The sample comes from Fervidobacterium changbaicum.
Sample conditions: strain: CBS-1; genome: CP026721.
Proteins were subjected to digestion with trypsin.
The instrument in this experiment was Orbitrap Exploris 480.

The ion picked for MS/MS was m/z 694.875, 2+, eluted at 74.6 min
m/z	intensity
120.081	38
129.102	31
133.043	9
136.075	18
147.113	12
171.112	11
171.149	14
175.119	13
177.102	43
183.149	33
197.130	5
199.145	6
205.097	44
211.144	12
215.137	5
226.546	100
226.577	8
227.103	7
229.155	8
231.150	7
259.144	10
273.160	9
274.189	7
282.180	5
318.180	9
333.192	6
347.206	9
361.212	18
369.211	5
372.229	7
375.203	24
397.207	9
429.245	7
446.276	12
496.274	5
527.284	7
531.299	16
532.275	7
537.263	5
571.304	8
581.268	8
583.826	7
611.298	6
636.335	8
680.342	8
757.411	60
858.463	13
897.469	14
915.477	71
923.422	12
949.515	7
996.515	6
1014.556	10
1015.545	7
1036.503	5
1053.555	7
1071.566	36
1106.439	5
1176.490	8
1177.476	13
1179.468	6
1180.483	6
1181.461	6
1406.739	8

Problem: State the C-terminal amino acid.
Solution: K, that is, lysine.

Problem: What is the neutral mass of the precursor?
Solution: The calculation (m/z − 1.00728) × 2 returns 1387.735 Da.

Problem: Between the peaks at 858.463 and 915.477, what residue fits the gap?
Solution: The two peaks differ by 57.014; this matches glycine (G), residue mass 57.021.

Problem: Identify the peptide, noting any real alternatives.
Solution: GFLGVGTPEGIVDK (secure, 99%)

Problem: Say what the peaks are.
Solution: 120.08 (Imm-F), 129.10 (y1-H2O), 147.11 (y1), 171.11 (internal LG), 177.10 (a2), 205.10 (b2), 227.10 (internal PE), 318.18 (b3), 347.21 (a4), 361.21 (y3), 375.20 (b4), 397.21 (internal PEGI), 496.27 (internal PEGIV), 527.28 (y11-H2O²⁺), 531.30 (b6), 583.83 (y12-H2O²⁺), 757.41 (y7), 858.46 (y8), 897.47 (y9-H2O), 915.48 (y9), 1014.56 (y10), 1053.56 (y11-H2O), 1071.57 (y11)

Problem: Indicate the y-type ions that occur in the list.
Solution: y1, y3, y7, y8, y9, y10 and y11.

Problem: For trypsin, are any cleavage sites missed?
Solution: None.

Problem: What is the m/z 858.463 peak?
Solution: m/z 858.463 corresponds to y8, i.e. the last 8 residues (TPEGIVDK), charge 1+.